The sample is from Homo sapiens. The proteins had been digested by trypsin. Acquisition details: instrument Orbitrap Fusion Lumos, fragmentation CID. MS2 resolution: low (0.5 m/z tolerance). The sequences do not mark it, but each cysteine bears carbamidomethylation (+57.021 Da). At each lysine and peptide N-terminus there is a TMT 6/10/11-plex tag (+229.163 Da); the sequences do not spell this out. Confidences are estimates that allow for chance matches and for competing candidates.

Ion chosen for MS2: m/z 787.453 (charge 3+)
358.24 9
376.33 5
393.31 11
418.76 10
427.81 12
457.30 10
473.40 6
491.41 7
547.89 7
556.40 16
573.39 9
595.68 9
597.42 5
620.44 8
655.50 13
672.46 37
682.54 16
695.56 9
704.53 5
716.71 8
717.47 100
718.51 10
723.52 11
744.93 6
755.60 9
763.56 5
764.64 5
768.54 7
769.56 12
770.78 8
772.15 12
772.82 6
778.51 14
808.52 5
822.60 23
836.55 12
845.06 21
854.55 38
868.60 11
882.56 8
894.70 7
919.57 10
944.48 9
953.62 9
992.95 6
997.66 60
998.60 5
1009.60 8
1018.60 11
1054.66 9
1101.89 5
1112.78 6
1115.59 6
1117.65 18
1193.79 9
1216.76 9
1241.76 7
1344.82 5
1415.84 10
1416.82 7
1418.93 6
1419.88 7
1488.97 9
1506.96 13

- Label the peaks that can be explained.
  {"y1-H2O": 358.24, "y1": 376.33, "y5++": 427.81, "y2-H2O": 473.40, "y2": 491.41, "b8++": 547.89, "b3": 573.39, "b9++": 597.42, "y3": 620.44, "b4": 672.46, "y10++": 682.54, "b11-H2O++": 695.56, "b11++": 704.53, "y4": 717.47, "y4 iso1": 718.51, "b12-H2O++": 744.93, "b5": 769.56, "b13++": 822.60, "y13++": 845.06, "y5": 854.55, "b6": 868.60, "y14++": 894.70, "y6": 953.62, "b7": 997.66, "b7 iso1": 998.60, "y16++": 1009.60, "y7": 1054.66, "b9": 1193.79, "b12-H2O": 1488.97, "b12": 1506.96}

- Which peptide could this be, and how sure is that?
  LTEVPVEPVLTVHPES[Formyl]K, high

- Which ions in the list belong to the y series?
  y1, y2, y3, y4, y5, y6, y7, y10, y13, y14 and y16.

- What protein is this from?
  Pinin (PNN, Q9H307), residues 537 to 553.

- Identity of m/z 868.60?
  At m/z 868.60 the ion is b6, which denotes the first 6 residues (LTEVPV), charge 1+.

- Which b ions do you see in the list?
  b3, b4, b5, b6, b7, b8, b9, b11, b12 and b13.